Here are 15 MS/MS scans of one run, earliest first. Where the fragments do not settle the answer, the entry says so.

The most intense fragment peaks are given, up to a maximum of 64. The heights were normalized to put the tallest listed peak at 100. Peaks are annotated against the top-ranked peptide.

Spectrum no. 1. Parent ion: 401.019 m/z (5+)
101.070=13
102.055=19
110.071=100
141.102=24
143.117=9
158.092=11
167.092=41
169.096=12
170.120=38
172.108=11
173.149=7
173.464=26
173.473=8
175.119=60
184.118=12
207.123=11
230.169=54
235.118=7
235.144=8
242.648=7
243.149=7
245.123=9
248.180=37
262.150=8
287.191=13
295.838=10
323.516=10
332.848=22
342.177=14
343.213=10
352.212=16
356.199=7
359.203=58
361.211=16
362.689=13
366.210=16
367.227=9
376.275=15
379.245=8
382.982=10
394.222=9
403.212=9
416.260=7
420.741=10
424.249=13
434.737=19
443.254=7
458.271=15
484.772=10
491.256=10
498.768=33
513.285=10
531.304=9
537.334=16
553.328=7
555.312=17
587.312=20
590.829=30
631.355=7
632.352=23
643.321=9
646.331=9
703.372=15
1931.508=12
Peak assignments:
175.119,y1 +R
262.150,y2 +S
359.203,y3 +P
458.271,y4 +V
587.312,y5 +E
362.689,y6^2+ +H
367.227,b1 +[+229.1629]-H
184.118,b1^2+
424.249,b2 +G
537.334,b3 +L
366.210,b4^2+ +H[+57.0215]
434.737,b5^2+ +H
498.768,b6^2+ +Q
332.848,b6^3+
555.312,b7^2+ +L
590.829,b8^2+ +A
394.222,b8^3+
158.092,y1-NH3
245.123,y2-NH3
342.177,y3-NH3
141.102,int. AP-CO
169.096,int. AP
207.123,int. PH-CO
235.118,int. PH
101.070,imm. Q
102.055,imm. E
110.071,imm. H
230.169,intact tag
Assignment: [+229.1629]-HGLH[+57.0215]HQLAPHEVPSR - 0.70 / anything else - 0.30
Observed mass: 2000.059 Da

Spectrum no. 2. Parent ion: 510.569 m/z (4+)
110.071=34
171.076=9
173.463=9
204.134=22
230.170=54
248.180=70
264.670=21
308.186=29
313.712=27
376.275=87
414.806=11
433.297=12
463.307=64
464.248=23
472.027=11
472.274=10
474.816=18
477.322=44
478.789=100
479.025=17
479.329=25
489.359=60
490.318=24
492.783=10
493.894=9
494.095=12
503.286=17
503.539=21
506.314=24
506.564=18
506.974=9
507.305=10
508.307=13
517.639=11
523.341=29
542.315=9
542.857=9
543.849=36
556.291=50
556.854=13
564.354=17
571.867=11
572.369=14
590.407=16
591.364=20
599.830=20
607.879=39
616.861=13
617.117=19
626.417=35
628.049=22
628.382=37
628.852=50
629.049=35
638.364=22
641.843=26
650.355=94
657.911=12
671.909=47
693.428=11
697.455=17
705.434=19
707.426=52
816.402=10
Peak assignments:
376.275,y1 +K[+229.1629]
489.359,y2 +L
626.417,y3 +H
313.712,y3^2+
697.455,y4 +A
414.806,b3^2+ +[+229.1629]-KK[+229.1629]L
479.329,b4^2+ +E
543.849,b5^2+ +E
607.879,b6^2+ +Q
671.909,b7^2+ +Q
707.426,b8^2+ +A
517.639,b9^3+ +H
506.314,prec-NH3^4+
110.071,imm. H
230.170,intact tag
506.564,prec-NH3^4+ isotope
Assignment: [+229.1629]-KK[+229.1629]LEEQQAHLK[+229.1629] - 0.85 / K[+229.1629]K[+229.1629]LEEQQAHLK[+229.1629] - 0.10
Too few site-determining ions to place the modification firmly.
Mods: a TMT 6/10/11-plex tag on the N-terminus, a TMT 6/10/11-plex tag on K2 and a TMT 6/10/11-plex tag on K11; Observed mass: 2038.247 Da; Order taken from the database: K1-L3

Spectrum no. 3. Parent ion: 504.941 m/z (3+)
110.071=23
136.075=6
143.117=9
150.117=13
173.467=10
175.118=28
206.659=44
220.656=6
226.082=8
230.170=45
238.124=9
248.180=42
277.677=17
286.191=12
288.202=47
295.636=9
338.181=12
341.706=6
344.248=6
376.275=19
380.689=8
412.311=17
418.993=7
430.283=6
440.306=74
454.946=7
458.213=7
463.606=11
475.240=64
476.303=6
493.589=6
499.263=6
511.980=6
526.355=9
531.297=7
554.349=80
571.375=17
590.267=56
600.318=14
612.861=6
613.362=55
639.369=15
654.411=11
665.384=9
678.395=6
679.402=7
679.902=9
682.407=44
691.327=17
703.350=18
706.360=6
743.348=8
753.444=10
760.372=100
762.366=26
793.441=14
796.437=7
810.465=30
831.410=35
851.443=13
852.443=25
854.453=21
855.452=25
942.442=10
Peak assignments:
175.118,y1 +R
338.181,y2 +Y
475.240,y3 +H
238.124,y3^2+
590.267,y4 +D
295.636,y4^2+
703.350,y5 +I
760.372,y6 +G
380.689,y6^2+
831.410,y7 +A
440.306,b2 +[+229.1629]-PI
554.349,b3 +N
682.407,b4 +Q
753.444,b5 +A
810.465,b6 +G
458.213,y3-NH3
743.348,y6-NH3
942.442,y8-NH3
665.384,b4-NH3
793.441,b6-NH3
412.311,a2
526.355,a3
654.411,a4
499.263,prec-NH3^3+
110.071,imm. H
136.075,imm. Y
230.170,intact tag
Assignment: [+229.1629]-PINQAGIDHYR - 0.99
Mods: a TMT 6/10/11-plex tag on the N-terminus; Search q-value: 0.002; Observed mass: 1511.801 Da; Order taken from the database: P1-I2

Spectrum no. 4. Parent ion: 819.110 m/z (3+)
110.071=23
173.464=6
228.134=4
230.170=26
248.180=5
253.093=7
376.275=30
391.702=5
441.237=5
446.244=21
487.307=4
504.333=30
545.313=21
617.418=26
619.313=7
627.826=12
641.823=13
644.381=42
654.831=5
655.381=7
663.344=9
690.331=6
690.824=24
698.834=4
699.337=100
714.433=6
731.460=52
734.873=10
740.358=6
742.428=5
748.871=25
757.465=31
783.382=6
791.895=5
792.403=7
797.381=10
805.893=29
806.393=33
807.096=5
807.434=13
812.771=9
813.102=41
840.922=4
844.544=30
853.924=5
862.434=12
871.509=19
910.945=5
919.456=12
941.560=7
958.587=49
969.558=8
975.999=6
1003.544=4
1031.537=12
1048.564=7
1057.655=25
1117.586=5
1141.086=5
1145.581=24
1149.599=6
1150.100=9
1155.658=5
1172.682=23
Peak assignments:
376.275,y1 +K[+229.1629]
504.333,y2 +Q
617.418,y3 +L
731.460,y4 +N
844.544,y5 +L
958.587,y6 +N
1057.655,y7 +V
1172.682,y8 +D
792.403,y11^2+ +C[+57.0215]NH
446.244,b2 +[+229.1629]-TD
545.313,b3 +V
644.381,b4 +V
757.465,b5 +I
871.509,b6 +N
1031.537,b7 +C[+57.0215]
1145.581,b8 +N
641.823,b9^2+ +H
699.337,b10^2+ +D
748.871,b11^2+ +V
805.893,b12^2+ +N
862.434,b13^2+ +L
919.456,b14^2+ +N
975.999,b15^2+ +L
487.307,y2-NH3
714.433,y4-NH3
941.560,y6-NH3
1155.658,y8-NH3
840.922,y12-NH3^2+
690.331,b10-H2O^2+
690.824,b10-NH3^2+
740.358,b11-NH3^2+
797.381,b12-NH3^2+
853.924,b13-NH3^2+
910.945,b14-NH3^2+
1003.544,a7
1117.586,a8
812.771,prec-H2O^3+
813.102,prec-NH3^3+
228.134,int. IN
253.093,int. HD
110.071,imm. H
230.170,intact tag
806.393,b12^2+ isotope
Assignment: [+229.1629]-TDVVINC[+57.0215]NHDVNLNLQK[+229.1629] selected as M+1 - 0.99
Mods: a TMT 6/10/11-plex tag on the N-terminus, carbamidomethylation on C7 and a TMT 6/10/11-plex tag on K17; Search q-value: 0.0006; Observed mass: 2454.308 Da (M+1 peak); Order taken from the database: T1-D2

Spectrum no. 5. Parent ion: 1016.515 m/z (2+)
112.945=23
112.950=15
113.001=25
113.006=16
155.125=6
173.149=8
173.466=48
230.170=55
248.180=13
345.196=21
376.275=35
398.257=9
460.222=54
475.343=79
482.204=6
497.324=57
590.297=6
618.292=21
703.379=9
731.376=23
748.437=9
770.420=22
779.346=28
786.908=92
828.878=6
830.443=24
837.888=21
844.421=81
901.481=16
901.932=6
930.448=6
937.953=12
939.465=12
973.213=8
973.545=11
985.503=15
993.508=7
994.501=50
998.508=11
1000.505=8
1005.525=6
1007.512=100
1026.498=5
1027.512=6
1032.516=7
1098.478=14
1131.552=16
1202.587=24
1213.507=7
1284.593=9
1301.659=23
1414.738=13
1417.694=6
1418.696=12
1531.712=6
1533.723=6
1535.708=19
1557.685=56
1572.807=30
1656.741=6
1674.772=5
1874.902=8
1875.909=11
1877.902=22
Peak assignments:
376.275,y1 +K[+229.1629]
475.343,y2 +V
770.420,y5 +TGD[+21.9819]
1000.505,y7 +TE
1131.552,y8 +M
1202.587,y9 +A
1301.659,y10 +V
1414.738,y11 +I
1572.807,y13 +GT
786.908,y13^2+
844.421,y14^2+ +D
345.196,b1 +[+229.1629]-D
460.222,b2 +D
618.292,b4 +GT
731.376,b5 +I
830.443,b6 +V
901.481,b7 +A
1032.516,b8 +M
1557.685,b13
1656.741,b14 +V
590.297,a4
703.379,a5
1007.512,prec-H2O^2+
230.170,intact tag
Assignment: [+229.1629]-DDGTIVAMTETGDVK[+229.1629] + a sodium ion in place of a proton (+21.982 Da) (site open) - 0.90
Observed mass: 2031.015 Da

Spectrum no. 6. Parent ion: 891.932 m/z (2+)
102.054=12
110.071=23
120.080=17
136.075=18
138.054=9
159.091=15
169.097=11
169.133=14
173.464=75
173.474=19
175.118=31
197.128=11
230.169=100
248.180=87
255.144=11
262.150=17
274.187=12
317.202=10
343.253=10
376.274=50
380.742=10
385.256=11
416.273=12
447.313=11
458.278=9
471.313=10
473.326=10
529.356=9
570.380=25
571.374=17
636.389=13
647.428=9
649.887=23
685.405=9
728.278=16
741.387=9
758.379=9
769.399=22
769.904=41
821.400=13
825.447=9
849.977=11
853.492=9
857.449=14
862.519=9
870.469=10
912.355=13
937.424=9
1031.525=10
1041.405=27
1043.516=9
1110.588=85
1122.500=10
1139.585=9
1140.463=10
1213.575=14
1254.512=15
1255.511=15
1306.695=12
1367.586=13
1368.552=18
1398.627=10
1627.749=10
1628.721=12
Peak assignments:
175.118,y1 +R
385.256,y3 +LP
821.400,y6 +C[+57.0215]FE
317.202,b1 +[+229.1629]-S
416.273,b2 +V
529.356,b3 +I
255.144,y2-NH3
102.054,imm. E
120.080,imm. F
230.169,intact tag
Assignment: [+229.1629]-SVISDDDC[+57.0215]FELPR selected as M+1 - 0.70 / anything else - 0.30
Observed mass: 1781.849 Da (M+1 peak)

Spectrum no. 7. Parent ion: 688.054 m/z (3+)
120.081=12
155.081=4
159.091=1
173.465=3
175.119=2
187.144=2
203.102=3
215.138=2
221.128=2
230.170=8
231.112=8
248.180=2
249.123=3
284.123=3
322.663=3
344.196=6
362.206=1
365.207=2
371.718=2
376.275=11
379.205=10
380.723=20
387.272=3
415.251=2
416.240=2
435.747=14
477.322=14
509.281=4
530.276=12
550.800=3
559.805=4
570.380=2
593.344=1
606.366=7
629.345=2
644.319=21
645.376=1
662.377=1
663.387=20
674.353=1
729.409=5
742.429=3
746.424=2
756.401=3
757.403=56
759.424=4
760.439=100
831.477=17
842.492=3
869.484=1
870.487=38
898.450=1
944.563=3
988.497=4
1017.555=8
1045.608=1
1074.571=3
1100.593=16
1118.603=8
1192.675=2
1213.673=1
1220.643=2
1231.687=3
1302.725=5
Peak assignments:
376.275,y1 +K[+229.1629]
477.322,y2 +T
606.366,y3 +E
663.387,y4 +G
760.439,y5 +P
380.723,y5^2+
831.477,y6 +A
416.240,y6^2+
944.563,y7 +L
1045.608,y8 +T
1192.675,y9 +F
415.251,b2 +[+229.1629]-GQ
530.276,b3 +N[+0.9840]
644.319,b4 +N
757.403,b5 +L
870.487,b6 +I
1017.555,b7 +F
1118.603,b8 +T
1231.687,b9 +L
1302.725,b10 +A
645.376,y4-H2O
742.429,y5-H2O
371.718,y5-H2O^2+
1100.593,b8-H2O
1213.673,b9-H2O
729.409,a5
842.492,a6
155.081,int. PG
187.144,int. TL-CO
215.138,int. TL
221.128,int. FT-CO
231.112,int. FT-H2O
249.123,int. FT
284.123,int. PGE
344.196,int. IFT-H2O
362.206,int. IFT
120.081,imm. F
230.170,intact tag
Assignment: [+229.1629]-GQN[+0.9840]NLIFTLAPGETK[+229.1629] - 0.95
Mods: a TMT 6/10/11-plex tag on the N-terminus, deamidation on N3 and a TMT 6/10/11-plex tag on K15; Observed mass: 2061.140 Da; Order taken from the database: G1-Q2

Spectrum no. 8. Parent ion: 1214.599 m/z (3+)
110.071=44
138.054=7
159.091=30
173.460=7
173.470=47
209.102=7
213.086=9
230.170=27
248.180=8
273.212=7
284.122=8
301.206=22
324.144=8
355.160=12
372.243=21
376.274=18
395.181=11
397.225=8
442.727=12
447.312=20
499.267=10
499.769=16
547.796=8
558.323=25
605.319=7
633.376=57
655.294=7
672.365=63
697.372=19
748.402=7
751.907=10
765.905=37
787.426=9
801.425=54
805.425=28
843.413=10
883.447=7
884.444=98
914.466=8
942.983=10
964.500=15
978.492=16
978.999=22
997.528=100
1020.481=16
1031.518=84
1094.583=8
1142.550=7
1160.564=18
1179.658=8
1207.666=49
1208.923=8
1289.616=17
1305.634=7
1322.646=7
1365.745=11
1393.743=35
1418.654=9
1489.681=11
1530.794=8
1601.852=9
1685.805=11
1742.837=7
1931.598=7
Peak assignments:
376.274,y1 +K[+229.1629]
447.312,y2 +A
633.376,y4 +GE
748.402,y5 +N[+0.9840]
805.425,y6 +G
1031.518,y8 +PE
1160.564,y9 +E
1418.654,y11 +EE
1489.681,y12 +A
1685.805,y14 +PV
843.413,y14^2+
1020.481,y18^2+
1322.646,y23^2+
301.206,b1 +[+229.1629]-A
372.243,b2 +A
558.323,b3 +W
672.365,b4 +N
884.444,b6 +PD
997.528,b7 +L
1094.583,b8 +P
1207.666,b9 +L
1393.743,b10 +W
1530.794,b11 +H
765.905,b11^2+
1601.852,b12 +A
801.425,b12^2+
914.466,b14^2+ +PE
942.983,b15^2+ +G
978.492,b16^2+ +A
1305.634,b22^2+
1142.550,y9-H2O
273.212,a1
1365.745,a10
209.102,int. HA
213.086,int. PD
284.122,int. PEG
324.144,int. WH
355.160,int. APEG
395.181,int. WHA
397.225,int. PLW
605.319,int. PLWHA
655.294,int. PVAEEE
110.071,imm. H
159.091,imm. W
230.170,intact tag
978.999,b16^2+ isotope
Assignment: [+229.1629]-AAWNPDLPLWHAPEGAPVAEEEPEGN[+0.9840]GEAK[+229.1629] selected as M+1 - 0.90
Mods: a TMT 6/10/11-plex tag on the N-terminus, deamidation on N26 and a TMT 6/10/11-plex tag on K30; Observed mass: 3640.775 Da (M+1 peak); Order taken from the database: P5-D6, P13-E14, P17-V18, P23-E24, G27-E28

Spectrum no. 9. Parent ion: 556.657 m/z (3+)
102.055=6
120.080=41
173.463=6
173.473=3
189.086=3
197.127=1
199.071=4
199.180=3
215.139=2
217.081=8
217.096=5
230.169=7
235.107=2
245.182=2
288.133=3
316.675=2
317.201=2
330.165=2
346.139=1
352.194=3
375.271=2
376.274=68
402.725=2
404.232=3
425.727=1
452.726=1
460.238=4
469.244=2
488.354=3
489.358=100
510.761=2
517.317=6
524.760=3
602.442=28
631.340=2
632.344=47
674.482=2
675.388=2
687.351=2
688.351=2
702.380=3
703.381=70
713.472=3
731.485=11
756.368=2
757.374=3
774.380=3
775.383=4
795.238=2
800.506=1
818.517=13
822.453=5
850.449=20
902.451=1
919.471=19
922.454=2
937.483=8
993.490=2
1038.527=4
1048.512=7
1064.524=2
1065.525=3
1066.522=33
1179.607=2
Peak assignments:
376.274,y1 +K[+229.1629]
489.358,y2 +I
245.182,y2^2+
602.442,y3 +I
731.485,y4 +Q[+0.9840]
818.517,y5 +S
317.201,b1 +[+229.1629]-S
404.232,b2 +S
517.317,b3 +I
632.344,b4 +D
703.381,b5 +A
850.449,b6 +F
937.483,b7 +S
1066.522,b8 +Q[+0.9840]
1179.607,b9 +I
713.472,y4-H2O
800.506,y5-H2O
919.471,b7-H2O
1048.512,b8-H2O
675.388,a5
822.453,a6
1038.527,a8
189.086,int. SQ[+0.9840]-CO
199.071,int. SQ[+0.9840]-H2O
217.081,int. SQ[+0.9840]
217.096,int. FS-H2O
235.107,int. FS
330.165,int. SQ[+0.9840]I
120.080,imm. F
230.169,intact tag
Assignment: [+229.1629]-SSIDAFSQ[+0.9840]IIK[+229.1629] - 0.99
Mods: a TMT 6/10/11-plex tag on the N-terminus, deamidation on Q8 and a TMT 6/10/11-plex tag on K11; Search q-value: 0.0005; Observed mass: 1666.949 Da; Order taken from the database: none

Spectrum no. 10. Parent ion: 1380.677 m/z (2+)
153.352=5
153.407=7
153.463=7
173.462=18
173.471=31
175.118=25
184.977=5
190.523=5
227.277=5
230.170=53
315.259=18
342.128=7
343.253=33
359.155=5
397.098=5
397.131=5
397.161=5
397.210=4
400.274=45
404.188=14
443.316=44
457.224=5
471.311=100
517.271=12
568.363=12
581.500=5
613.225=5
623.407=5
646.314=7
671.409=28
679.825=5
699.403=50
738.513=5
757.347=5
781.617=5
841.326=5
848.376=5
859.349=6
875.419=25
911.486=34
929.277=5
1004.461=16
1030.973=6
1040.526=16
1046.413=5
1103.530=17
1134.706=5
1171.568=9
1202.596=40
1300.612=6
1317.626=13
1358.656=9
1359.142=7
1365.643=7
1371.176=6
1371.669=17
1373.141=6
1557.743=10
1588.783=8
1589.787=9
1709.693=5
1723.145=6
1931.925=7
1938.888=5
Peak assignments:
175.118,y1 +R
404.188,y4 +GGD
517.271,y5 +I
646.314,y6 +E
875.419,y8 +TQ
1004.461,y9 +E
1103.530,y10 +V
1202.596,y11 +V
1317.626,y12 +D
1588.783,y15 +GTI
1030.973,y19^2+
343.253,b1 +[+229.1629]-L
400.274,b2 +G
471.311,b3 +A
568.363,b4 +P
699.403,b5 +M
911.486,b7 +PD
1040.526,b8 +E
1171.568,b9 +M
1557.743,b13
757.347,y7-NH3
315.259,a1
443.316,a3
671.409,a5
1371.176,prec-H2O^2+
1371.669,prec-NH3^2+
342.128,int. PDE
359.155,int. ETQ
230.170,intact tag
1589.787,y15 isotope
Assignment: [+229.1629]-LGAPMPDEMGTIDVVETQEIGGDR selected as M+1 - 0.99
Mods: a TMT 6/10/11-plex tag on the N-terminus; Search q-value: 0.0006; Observed mass: 2759.339 Da (M+1 peak); Order taken from the database: P6-D7, G10-I12, T17-Q18, G21-D23

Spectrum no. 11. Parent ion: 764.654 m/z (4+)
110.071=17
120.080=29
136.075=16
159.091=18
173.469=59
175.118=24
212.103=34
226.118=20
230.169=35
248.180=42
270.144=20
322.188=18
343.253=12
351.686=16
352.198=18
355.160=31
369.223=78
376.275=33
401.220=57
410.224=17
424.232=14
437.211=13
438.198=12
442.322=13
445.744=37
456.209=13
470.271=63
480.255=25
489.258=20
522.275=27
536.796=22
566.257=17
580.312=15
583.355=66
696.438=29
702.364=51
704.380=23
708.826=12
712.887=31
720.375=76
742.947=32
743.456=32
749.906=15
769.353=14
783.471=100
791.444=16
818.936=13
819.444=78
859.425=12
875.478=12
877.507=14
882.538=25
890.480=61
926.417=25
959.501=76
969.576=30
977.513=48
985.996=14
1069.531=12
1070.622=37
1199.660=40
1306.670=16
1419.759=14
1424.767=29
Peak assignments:
175.118,y1 +R
369.223,y3 +PP
470.271,y4 +T
583.355,y5 +I
696.438,y6 +I
783.471,y7 +S
882.538,y8 +V
969.576,y9 +S
1070.622,y10 +T
1199.660,y11 +E
1424.767,y13 +PQ
712.887,y13^2+
818.936,y15^2+ +PN[+0.9840]
875.478,y16^2+ +L
522.275,b2 +[+229.1629]-EY
720.375,b4 +PT
819.444,b5 +V
890.480,b6 +A
977.513,b7 +S
1306.670,b10 +LSE
1419.759,b11 +L
352.198,y3-NH3
704.380,y13-NH3^2+
702.364,b4-H2O
959.501,b7-H2O
791.444,a5
226.118,int. PQ
355.160,int. PQE
438.198,int. PN[+0.9840]PQ
456.209,int. PQET
136.075,imm. Y
230.169,intact tag
Assignment: [+229.1629]-EYPTVASLSELPN[+0.9840]PQETSVSIITPPR - 0.90
Mods: a TMT 6/10/11-plex tag on the N-terminus and deamidation on N13; Observed mass: 3054.587 Da; Order taken from the database: E1-Y2, P3-T4, L8-E10, P12-N13, P14-Q15

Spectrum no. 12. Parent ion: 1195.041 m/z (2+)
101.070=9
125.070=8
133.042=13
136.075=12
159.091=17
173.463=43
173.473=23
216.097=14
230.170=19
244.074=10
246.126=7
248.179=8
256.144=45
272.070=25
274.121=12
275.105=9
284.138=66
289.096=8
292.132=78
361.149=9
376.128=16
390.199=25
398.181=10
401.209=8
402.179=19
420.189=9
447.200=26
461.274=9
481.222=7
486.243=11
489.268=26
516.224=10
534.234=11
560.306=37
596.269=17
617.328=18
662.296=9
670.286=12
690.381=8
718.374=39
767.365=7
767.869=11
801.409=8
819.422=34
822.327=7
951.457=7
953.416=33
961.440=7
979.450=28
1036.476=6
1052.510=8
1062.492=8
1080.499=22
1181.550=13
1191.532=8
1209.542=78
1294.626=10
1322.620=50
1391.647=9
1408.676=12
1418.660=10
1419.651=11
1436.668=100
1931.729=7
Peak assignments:
292.132,y2 +C[+57.0215]L
420.189,y3 +Q
670.286,y5 +YS
953.416,y7 +PW
390.199,b1 +[+229.1629]-C[+57.0215]
489.268,b2 +V
560.306,b3 +A
617.328,b4 +G
718.374,b5 +T
819.422,b6 +T
979.450,b7 +C[+57.0215]
1080.499,b8 +T
1209.542,b9 +E
1322.620,b10 +L
1436.668,b11 +N
274.121,y2-H2O
402.179,y3-H2O
801.409,b6-H2O
961.440,b7-H2O
1062.492,b8-H2O
1191.532,b9-H2O
1418.660,b11-H2O
1419.651,b11-NH3
461.274,a2
690.381,a5
951.457,a7
1052.510,a8
1181.550,a9
1294.626,a10
1408.676,a11
216.097,int. SQ
256.144,int. PW-CO
284.138,int. PW
289.096,int. QC[+57.0215]
376.128,int. SQC[+57.0215]
398.181,int. NPW
447.200,int. PWY
534.234,int. PWYS
662.296,int. PWYSQ
822.327,int. PWYSQC[+57.0215]
101.070,imm. Q
133.042,imm. C(cam)
136.075,imm. Y
159.091,imm. W
230.170,intact tag
Assignment: [+229.1629]-C[+57.0215]VAGTTC[+57.0215]TELNPWYSQC[+57.0215]L - 0.99
Mods: a TMT 6/10/11-plex tag on the N-terminus, carbamidomethylation on C1, carbamidomethylation on C7 and carbamidomethylation on C17; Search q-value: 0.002; Observed mass: 2388.067 Da; Order taken from the database: P12-W13, Y14-S15, C17-L18

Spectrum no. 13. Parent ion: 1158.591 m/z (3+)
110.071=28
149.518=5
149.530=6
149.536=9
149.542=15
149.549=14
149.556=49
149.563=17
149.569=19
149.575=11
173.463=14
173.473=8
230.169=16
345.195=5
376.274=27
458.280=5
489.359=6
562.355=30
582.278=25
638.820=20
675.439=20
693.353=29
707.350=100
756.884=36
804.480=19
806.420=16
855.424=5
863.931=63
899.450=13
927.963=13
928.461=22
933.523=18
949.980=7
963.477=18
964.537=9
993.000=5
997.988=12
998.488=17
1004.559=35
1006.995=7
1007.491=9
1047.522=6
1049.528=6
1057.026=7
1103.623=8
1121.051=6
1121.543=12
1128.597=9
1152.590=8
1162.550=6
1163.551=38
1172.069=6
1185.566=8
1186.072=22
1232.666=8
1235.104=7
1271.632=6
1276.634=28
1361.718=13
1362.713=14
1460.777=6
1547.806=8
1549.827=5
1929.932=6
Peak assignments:
376.274,y1 +K[+229.1629]
562.355,y2 +W
675.439,y3 +I
804.480,y4 +E
933.523,y5 +E
1004.559,y6 +A
1103.623,y7 +V
1232.666,y8 +E
1361.718,y9 +E
1460.777,y10 +V
1547.806,y11 +S
1163.551,b7
582.278,b7^2+
1276.634,b8 +L
638.820,b8^2+
707.350,b9^2+ +H
756.884,b10^2+ +V
806.420,b11^2+ +V
863.931,b12^2+ +D
899.450,b13^2+ +A
927.963,b14^2+ +G
963.477,b15^2+ +A
1006.995,b16^2+ +S
1121.051,b18^2+ +VE
1185.566,b19^2+ +E
1235.104,b20^2+ +V
855.424,b12-NH3^2+
997.988,b16-H2O^2+
998.488,b16-NH3^2+
1047.522,b17-H2O^2+
1152.590,prec-NH3^3+
110.071,imm. H
230.169,intact tag
928.461,b14^2+ isotope
1007.491,b16^2+ isotope
1121.543,b18^2+ isotope
1186.072,b19^2+ isotope
1362.713,y9 isotope
Assignment: [+229.1629]-FRQEEEDLHVVDAGASVEEVAEEIWK[+229.1629] selected as M+1 - 0.99
Mods: a TMT 6/10/11-plex tag on the N-terminus and a TMT 6/10/11-plex tag on K26; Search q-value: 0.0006; Observed mass: 3472.751 Da (M+1 peak); Order taken from the database: F1-D7

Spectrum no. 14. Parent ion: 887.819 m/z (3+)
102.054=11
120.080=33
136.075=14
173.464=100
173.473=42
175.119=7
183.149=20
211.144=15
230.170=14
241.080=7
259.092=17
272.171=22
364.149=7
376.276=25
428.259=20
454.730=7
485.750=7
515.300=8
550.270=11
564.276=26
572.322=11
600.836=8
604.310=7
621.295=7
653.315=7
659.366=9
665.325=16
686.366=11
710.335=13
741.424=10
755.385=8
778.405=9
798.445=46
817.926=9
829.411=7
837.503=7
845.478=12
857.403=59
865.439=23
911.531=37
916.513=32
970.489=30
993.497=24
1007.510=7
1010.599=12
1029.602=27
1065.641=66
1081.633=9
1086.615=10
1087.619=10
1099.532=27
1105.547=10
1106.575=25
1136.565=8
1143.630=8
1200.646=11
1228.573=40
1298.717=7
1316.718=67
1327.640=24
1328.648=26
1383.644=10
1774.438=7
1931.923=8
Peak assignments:
175.119,y1 +R
272.171,y2 +P
428.259,y4 +GV
741.424,y7 +VVD
798.445,y8 +G
911.531,y9 +L
1010.599,y10 +V
1081.633,y11 +A
120.080,imm. F
230.170,intact tag
Assignment: [+229.1629]-GLSLM[+15.9949]GGALGGGFTDAVLGVVDGVPR selected as M+1 - 0.90
Mods: a TMT 6/10/11-plex tag on the N-terminus and oxidation on M5; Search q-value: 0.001; Observed mass: 2660.435 Da (M+1 peak); Order taken from the database: G1-D15, V20-D22, G23-V24

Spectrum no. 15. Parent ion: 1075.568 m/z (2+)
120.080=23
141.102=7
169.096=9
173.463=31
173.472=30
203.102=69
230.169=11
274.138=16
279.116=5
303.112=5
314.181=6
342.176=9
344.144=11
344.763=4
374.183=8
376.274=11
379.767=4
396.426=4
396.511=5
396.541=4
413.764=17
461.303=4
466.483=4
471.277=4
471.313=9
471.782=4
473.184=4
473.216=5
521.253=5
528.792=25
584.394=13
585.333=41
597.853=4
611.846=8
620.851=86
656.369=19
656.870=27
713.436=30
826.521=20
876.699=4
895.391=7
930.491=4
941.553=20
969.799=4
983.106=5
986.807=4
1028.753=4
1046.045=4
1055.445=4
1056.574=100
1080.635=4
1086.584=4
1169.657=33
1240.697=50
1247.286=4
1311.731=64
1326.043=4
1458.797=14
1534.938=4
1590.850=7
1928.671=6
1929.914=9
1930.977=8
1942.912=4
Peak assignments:
203.102,y2 +PS
274.138,y3 +A
471.313,b2 +[+229.1629]-QL
584.394,b3 +L
713.436,b4 +E
826.521,b5 +L
941.553,b6 +D
1056.574,b7 +D
1169.657,b8 +L
1240.697,b9 +A
1311.731,b10 +A
1458.797,b11 +F
141.102,int. AP-CO
169.096,int. AP
344.144,int. LDD
473.184,int. ELDD
120.080,imm. F
230.169,intact tag
Assignment: [+229.1629]-QLLELDDLAAFM[+15.9949]GGGVAPS selected as M+1 - 0.90
Mods: a TMT 6/10/11-plex tag on the N-terminus and oxidation on M12; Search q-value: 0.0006; Observed mass: 2149.121 Da (M+1 peak); Order taken from the database: Q1-L2, M12-V16, P18-S19

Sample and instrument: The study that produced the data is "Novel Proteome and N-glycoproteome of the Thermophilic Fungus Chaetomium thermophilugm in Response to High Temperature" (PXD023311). The sample comes from Thermochaetoides thermophila. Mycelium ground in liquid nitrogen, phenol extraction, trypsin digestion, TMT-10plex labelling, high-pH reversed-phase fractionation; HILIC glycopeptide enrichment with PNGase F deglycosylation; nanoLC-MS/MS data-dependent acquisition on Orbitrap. Conditions of this sample: strain: CGMCC 3.17990; material: mycelium; medium: CCM medium; time: 3 days growth; temperature: 30, 50 and 55 °C mixed in one TMT set; fraction: 4. Protein cleavage by trypsin. These are HCD spectra acquired on Q Exactive Plus.